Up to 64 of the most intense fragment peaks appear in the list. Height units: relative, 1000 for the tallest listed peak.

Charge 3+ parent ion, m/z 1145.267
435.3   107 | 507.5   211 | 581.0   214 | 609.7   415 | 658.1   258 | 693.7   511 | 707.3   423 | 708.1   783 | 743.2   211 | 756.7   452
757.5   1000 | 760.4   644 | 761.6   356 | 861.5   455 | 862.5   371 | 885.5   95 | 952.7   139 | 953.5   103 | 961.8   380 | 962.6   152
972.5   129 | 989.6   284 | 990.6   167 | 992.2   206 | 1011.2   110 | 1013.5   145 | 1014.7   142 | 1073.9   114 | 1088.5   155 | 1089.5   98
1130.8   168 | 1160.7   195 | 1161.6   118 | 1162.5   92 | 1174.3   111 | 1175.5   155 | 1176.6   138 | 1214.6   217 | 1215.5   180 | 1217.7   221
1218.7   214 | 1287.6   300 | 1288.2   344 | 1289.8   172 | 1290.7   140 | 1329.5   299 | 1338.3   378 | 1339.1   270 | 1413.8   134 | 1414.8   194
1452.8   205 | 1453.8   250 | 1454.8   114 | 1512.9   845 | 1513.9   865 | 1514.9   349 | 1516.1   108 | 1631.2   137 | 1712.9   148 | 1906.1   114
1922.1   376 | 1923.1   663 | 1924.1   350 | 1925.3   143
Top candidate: (+229.16)-IFHEEQFGPVVPIC(+57.02)VYNSVQTPLDFIR
Match probability: 0.99
Chemical formula: C157[13C]4H242N37[15N]O43S; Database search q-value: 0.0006; Neutral mass: 3432.779 Da; Order not shown by the fragments: I1-E5, P12-V15, P22-D24, F25-R27
Matched peaks:
y3 435.3
b6++ 507.5
b7++ 581.0
b8++ 609.7
b9++ 658.1
b10++ 707.3
b4 or b11++ 756.7
y6 760.4
y6 M+1 761.6
y7 861.5
b5 885.5
y16-H2O++ 952.7
y16++ 961.8
y8-NH3 972.5
y8 989.6
y8 M+1 990.6
y17++ 1011.2
b6 1013.5
y9 1088.5
y9 M+1 1089.5
b7 1160.7
b7 M+1 1161.6
y10 1175.5
y10 M+1 1176.6
b8 1217.7
b8 M+1 1218.7
b20++ 1287.6
y11 1289.8
y11 M+1 1290.7
b10 1413.8
y12 1452.8
b11 1512.9
b11 M+1 1513.9
y16 1922.1

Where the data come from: The analysed material came from Paratrimastix pyriformis. Sample details: material: cells; tmt channels: differential centrifugation subcellular fractions (LOPIT). Proteins were cut into peptides with trypsin. These are CID spectra acquired on Orbitrap Fusion. Fragment tolerance: 0.5 m/z.